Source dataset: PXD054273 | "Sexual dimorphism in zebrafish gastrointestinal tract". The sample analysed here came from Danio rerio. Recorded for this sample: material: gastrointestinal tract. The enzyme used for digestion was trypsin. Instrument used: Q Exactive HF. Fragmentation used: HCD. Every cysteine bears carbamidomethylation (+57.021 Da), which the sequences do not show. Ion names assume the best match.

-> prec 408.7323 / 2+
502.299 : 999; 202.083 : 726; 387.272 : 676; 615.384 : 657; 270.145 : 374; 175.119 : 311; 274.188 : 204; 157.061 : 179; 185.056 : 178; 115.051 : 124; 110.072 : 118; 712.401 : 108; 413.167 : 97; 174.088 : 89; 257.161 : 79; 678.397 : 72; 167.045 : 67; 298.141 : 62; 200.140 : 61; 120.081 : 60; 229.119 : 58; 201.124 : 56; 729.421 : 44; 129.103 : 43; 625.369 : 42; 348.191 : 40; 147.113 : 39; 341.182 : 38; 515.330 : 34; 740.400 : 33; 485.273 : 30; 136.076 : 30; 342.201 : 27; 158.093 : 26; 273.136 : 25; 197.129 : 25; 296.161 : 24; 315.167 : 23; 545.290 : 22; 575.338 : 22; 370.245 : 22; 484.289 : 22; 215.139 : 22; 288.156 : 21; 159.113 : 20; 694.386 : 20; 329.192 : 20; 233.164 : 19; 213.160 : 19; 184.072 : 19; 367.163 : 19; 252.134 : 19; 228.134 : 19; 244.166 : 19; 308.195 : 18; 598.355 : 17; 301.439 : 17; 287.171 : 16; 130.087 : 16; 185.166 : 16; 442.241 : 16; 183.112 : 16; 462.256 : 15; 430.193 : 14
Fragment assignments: 175.119 is y1, 274.188 is y2, 387.272 is y3, 502.299 is y4, 615.384 is y5, 308.195 is y5++, 729.421 is y6, 202.083 is b2, 315.167 is b3, 430.193 is b4, 158.093 is y1-NH3, 257.161 is y2-NH3, 370.245 is y3-NH3, 484.289 is y4-H2O, 485.273 is y4-NH3, 598.355 is y5-NH3, 712.401 is y6-NH3, 184.072 is b2-H2O, 185.056 is b2-NH3, 298.141 is b3-NH3, 413.167 is b4-NH3, 174.088 is a2, 287.171 is a3, 185.166 is IV-CO internal, 200.140 is NI-CO internal, 201.124 is ID-CO internal, 213.160 is IV internal, 228.134 is NI internal, 229.119 is ID internal, 342.201 is IDI internal
Peptide matches:
  SNIDIVR: high
Elemental formula: C34H61N11O12
Precursor error: -0.1 ppm
Matched intensity: 74%
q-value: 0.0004
Neutral mass: 815.450 Da
Order not fixed by the main ion series: none